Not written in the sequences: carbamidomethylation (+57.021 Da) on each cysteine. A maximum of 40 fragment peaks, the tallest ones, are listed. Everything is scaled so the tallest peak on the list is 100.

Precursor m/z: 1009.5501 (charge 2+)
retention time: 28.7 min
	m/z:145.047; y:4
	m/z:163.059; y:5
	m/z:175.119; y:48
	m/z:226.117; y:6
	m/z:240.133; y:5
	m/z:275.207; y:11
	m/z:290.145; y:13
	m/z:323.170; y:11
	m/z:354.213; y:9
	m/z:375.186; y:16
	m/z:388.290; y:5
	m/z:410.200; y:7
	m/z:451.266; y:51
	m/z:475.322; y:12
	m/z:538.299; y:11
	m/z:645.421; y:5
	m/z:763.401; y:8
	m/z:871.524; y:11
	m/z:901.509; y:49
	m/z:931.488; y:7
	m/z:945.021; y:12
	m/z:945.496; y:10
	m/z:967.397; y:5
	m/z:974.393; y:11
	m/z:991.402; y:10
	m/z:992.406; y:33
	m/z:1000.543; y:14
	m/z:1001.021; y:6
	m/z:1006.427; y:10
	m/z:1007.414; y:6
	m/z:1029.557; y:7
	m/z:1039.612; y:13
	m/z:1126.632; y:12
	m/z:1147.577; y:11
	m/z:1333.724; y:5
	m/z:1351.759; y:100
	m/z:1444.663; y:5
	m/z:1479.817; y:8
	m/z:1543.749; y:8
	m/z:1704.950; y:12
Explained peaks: {"275.207": "y2+", "388.290": "y3+", "475.322": "y4+", "645.421": "y6+", "871.524": "y8+", "1039.612": "y10+", "1126.632": "y11+", "1351.759": "y13+", "1704.950": "y16+", "901.509": "y17++", "945.021": "y18++", "1147.577": "b11+", "1543.749": "b15+", "1333.724": "y13-H2O+", "763.401": "b15-H2O++", "1000.543": "parent-H2O++", "1001.021": "parent-NH3++", "226.117": "PQ internal", "323.170": "PPQ internal", "354.213": "PQK internal", "410.200": "SPPQ internal", "451.266": "PPQK internal"}
Candidates:
* (ac)-SSPPQKPQSPAPEAVSLKK (confidence 0.99)
Modifications: acetylation on the N-terminus | Backbone bonds with an ion: 11 of 18 | Protein: Uncharacterized protein (SMACR_09998, A0A8S8ZAU1) | Protein's organism: Sordaria macrospora | Measured neutral mass: 2017.086 Da | Order not fixed by the main ion series: P4-K6, P7-Q8, P10-A11, P12-E13, A14-V15

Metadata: Sample source (organism): Sordaria macrospora. Recorded for this sample: strain: R19027 (wild type); genotype: wild type; genome: PRJNA391581; material: mycelium; time: 7 days; medium: BMM liquid medium; method: trypsin digestion, pH 8. Digestion protease: trypsin.